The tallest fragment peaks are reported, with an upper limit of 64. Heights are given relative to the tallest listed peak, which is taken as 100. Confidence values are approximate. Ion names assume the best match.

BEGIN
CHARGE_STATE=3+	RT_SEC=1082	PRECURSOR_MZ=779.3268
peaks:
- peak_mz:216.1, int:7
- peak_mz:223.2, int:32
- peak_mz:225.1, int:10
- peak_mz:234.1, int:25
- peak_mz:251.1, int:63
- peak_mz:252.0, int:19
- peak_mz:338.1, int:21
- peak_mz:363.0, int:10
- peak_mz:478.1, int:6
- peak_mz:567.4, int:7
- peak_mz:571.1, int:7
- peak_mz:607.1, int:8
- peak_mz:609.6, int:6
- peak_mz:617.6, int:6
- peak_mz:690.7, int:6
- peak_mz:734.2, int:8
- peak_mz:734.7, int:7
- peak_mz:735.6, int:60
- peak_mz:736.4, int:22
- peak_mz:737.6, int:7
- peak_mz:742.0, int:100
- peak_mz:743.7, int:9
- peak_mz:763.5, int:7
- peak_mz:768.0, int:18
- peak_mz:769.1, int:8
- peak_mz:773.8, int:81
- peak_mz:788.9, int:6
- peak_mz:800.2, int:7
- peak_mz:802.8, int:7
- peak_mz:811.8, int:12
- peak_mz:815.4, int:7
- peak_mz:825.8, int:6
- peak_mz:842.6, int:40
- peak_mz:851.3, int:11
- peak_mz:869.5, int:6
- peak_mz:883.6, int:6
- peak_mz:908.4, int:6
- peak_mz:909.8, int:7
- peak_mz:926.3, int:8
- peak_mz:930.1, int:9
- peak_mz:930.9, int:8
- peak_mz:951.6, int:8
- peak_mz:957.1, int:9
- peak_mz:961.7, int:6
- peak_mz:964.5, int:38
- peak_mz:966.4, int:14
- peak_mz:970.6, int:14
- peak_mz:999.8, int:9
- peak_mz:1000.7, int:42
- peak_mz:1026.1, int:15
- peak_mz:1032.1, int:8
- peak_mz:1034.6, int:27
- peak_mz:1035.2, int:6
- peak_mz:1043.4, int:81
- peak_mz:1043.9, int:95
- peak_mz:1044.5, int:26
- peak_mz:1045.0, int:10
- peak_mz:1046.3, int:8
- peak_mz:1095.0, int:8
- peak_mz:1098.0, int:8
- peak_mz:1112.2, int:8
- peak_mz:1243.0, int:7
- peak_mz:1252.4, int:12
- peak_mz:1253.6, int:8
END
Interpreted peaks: a2 223.2 | b2-NH3 234.1 | b2 251.1 | b3 338.1 | y3 363.0 | y4 478.1 | y12^2 690.7 | y13^2 or b14-H2O^2 734.2 | y20^3 742.0 | b14^2 743.7 | y15^2 842.6 | y7 851.3 | b17^2 930.1 | y17^2 964.5 | y8 966.4 | y18^2 999.8 | y19-H2O^2 1034.6 | y19^2 1043.4 | y20^2 1112.2 | y11 1252.4 | y11 iso1 1253.6
Proposed sequence: IHSADESESKGTQDEDEDSEK
Confidence: secure
Alternatives: none
PTMs: none | Monoisotopic mass: 2334.9572 Da | Explained intensity: 46% | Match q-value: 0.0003 | Order taken from the database: D5-E6, S7-S9, G11-Q13, E15-E17, S19-K21

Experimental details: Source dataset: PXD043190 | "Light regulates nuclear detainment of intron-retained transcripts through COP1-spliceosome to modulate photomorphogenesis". The sample was sourced from Arabidopsis thaliana. Conditions of this sample: genotype: DCS5 overexpression (YFP tag); treatment: immunoprecipitation bait DCS5 (YFP tag). The protein sample was treated with trypsin for digestion. Tandem mass spectra were obtained on Orbitrap Fusion by means of HCD fragmentation. Fragment tolerance: 0.5 m/z.